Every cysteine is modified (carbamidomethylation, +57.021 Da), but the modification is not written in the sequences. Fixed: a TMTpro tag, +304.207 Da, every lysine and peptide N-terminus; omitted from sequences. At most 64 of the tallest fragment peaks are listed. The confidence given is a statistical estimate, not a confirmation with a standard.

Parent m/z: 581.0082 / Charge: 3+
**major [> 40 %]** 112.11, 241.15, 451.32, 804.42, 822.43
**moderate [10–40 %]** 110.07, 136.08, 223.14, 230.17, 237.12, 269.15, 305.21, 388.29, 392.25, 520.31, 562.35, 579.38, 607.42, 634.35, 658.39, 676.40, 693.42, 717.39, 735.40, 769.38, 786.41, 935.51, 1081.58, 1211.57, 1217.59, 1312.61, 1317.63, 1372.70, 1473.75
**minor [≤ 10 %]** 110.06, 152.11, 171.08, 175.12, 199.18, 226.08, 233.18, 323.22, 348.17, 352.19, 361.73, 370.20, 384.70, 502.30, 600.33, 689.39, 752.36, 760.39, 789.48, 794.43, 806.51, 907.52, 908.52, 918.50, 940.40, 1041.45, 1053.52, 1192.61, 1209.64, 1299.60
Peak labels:
- y1 +K, 451.32
- y2 +Q, 579.38
- y3 +N, 693.42
- y4 +I, 806.51
- b1 +S, 392.25
- b2 +Q, 520.31
- b3 +N, 634.35
- b4 +T, 735.40
- b5 +S, 822.43
- b6 +L, 935.51
- y2-17, 562.35
- y3-17, 676.40
- y4-17, 789.48
- b2-18, 502.30
- b4-18, 717.39
- b5-18, 804.42
- a5, 794.43
- a6, 907.52
- cleaved tag, 305.21
- a6 isotope, 908.52
Putative IDs:
#1 SQNTSLINQK - firm
Molecular formula: C62[13C]14H131N17[15N]4O24
Theoretical neutral mass: 1740.0027 Da
Error: +0.0 ppm
Bond coverage: 9 of 9
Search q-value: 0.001

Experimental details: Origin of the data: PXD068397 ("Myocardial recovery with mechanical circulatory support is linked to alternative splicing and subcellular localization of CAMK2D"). The sample comes from Homo sapiens. The study seeks molecular signatures of myocardial recovery (reverse remodeling) after left ventricular assist device support in heart failure. Paired pre- and post-LVAD myocardial samples from responders and non-responders, plus non-failing control hearts, were profiled by RNA-seq and TMT proteomics and phosphoproteomics, with follow-up in rodent cardiomyocytes and engineered heart tissues. Digestion: trypsin. Source instrument: Q Exactive HF-X. Note that fragments of known charge are reported as if singly charged.